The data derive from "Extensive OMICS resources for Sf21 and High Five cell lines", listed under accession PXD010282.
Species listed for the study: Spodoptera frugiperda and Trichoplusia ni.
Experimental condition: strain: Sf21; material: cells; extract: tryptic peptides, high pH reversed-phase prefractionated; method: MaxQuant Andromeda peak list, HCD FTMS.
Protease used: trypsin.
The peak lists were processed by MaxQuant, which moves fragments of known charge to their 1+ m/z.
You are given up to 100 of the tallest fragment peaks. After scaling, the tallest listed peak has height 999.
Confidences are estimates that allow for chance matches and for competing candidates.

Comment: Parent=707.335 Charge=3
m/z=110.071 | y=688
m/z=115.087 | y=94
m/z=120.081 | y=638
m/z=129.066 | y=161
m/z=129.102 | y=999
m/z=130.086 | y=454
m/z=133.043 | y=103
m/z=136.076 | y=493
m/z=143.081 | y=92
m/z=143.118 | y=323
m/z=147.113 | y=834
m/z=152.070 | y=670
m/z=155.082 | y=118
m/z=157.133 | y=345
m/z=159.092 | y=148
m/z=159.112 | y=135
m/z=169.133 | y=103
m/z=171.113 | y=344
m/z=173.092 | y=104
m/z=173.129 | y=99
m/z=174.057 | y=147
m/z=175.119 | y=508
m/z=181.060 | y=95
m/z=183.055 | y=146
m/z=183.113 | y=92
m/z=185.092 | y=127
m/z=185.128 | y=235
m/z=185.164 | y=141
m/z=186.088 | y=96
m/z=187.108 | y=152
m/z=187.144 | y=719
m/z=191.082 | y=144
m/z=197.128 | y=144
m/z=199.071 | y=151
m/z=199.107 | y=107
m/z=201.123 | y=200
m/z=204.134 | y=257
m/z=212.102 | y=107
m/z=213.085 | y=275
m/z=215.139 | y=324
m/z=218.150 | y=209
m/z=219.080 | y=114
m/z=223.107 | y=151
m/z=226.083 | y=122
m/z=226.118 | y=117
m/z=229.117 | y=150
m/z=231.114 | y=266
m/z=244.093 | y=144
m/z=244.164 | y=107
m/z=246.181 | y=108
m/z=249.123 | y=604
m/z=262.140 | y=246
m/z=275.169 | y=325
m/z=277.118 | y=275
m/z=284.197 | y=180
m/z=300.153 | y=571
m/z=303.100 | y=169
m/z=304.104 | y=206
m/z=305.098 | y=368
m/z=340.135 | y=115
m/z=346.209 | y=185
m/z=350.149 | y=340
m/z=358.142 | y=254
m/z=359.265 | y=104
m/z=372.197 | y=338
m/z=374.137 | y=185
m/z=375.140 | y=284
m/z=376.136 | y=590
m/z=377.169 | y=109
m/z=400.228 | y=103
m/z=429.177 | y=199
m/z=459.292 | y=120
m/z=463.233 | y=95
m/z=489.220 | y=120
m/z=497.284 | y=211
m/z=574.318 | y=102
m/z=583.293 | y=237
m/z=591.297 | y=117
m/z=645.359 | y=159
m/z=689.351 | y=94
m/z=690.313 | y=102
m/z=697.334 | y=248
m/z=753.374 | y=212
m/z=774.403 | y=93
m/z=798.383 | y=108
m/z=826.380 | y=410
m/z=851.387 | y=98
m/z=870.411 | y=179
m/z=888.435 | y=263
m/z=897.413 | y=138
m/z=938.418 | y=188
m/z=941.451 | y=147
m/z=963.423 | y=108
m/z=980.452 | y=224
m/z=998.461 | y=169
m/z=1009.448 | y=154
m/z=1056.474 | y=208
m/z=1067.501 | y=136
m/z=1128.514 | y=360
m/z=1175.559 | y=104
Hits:
- RGSAPNNEATLASMETLDDK, very strong
PTMs: none
Bonds covered: 13 of 19
Precursor neutral mass: 2118.983 Da
Order taken from the database: R1-A4, P5-N6, M14-E15, T16-L17
Ion assignments: 147.11 (y1), 262.14 (y2), 377.17 (y3), 591.30 (y5), 851.39 (y7), 938.42 (y8), 1009.45 (y9), 372.20 (b4), 583.29 (b6), 697.33 (b7), 826.38 (b8), 897.41 (b9), 998.46 (b10), 129.10 (y1-H2O), 130.09 (y1-NH3), 980.45 (b10-H2O), 798.38 (a8)